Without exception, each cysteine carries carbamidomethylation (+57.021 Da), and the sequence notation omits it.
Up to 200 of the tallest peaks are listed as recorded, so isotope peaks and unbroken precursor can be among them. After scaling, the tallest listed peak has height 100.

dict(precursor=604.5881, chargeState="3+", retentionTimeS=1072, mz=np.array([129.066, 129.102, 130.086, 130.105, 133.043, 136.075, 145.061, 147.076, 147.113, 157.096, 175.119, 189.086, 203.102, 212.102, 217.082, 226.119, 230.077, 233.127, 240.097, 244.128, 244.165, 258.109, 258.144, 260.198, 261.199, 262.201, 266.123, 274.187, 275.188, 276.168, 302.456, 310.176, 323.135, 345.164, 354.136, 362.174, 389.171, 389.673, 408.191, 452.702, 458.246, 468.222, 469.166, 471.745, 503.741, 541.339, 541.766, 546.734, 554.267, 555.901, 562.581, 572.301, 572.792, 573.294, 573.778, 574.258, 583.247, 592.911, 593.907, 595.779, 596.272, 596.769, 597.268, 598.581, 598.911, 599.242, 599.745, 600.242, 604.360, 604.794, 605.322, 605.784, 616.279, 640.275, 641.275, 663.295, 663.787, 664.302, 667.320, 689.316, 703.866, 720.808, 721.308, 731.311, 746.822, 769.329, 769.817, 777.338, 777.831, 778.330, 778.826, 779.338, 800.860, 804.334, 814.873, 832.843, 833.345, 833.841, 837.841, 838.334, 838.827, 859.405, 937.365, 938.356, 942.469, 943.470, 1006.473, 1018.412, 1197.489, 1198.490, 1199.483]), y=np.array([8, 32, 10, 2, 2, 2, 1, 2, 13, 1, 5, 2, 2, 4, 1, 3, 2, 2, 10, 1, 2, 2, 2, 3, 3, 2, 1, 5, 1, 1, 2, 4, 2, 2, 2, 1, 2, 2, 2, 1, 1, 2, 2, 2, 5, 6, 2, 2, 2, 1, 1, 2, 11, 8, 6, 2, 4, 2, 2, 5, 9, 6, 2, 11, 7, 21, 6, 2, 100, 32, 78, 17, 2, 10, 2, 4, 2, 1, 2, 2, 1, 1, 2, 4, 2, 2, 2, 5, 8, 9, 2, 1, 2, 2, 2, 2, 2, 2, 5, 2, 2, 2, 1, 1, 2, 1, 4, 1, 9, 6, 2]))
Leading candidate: EQNDKPYCHGCFEK
Conf.: 0.99
Modified residues: only the fixed ones; Formula: C76H110N22O26S2; Calculated mass: 1810.7403 Da; Bonds covered: 9 of 13; Order not fixed by the main ion series: E1-Q2, P6-Y7, C11-E13
Fragment assignments:
y(1)-H2O	129.102
y(1)-NH3	130.086
y(1)-H2O 13C	130.105
C(cam) immonium	133.043
Y immonium	136.075
y(1)	147.113
b(2)-H2O	240.097
b(2)	258.109
y(2)-H2O	258.144
b(3)-H2O	354.136
y(6) 2+	389.171
y(6) 2+ 13C	389.673
b(4)-H2O	469.166
y(4)	583.247
precursor-H2O 3+	598.581
precursor-H2O 3+ 13C	598.911
y(9) 2+	599.242
y(9) 2+ 13C	599.745
y(9) 2+ 13C2	600.242
y(5)	640.275
y(5) 13C	641.275
y(10) 2+	663.295
y(11) 2+	720.808
y(11) 2+ 13C	721.308
y(12)-NH3 2+	769.329
y(6)	777.338
y(12) 2+	777.831
y(12) 2+ 13C	778.330
y(12) 2+ 13C2	778.826
y(13)-H2O 2+	832.843
y(13)-H2O 2+ 13C	833.345
y(13)-H2O 2+ 13C2	833.841
y(7)	937.365
b(8)-NH3	1018.412
y(9)	1197.489
y(9) 13C	1198.490
y(9) 13C2	1199.483

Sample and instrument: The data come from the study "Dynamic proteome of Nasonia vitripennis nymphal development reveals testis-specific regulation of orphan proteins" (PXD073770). Sample source (organism): Nasonia vitripennis. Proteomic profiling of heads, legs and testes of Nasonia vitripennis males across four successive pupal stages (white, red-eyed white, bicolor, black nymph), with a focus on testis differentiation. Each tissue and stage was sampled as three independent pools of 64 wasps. For digestion, trypsin was used. Spectra were acquired on Q Exactive HF.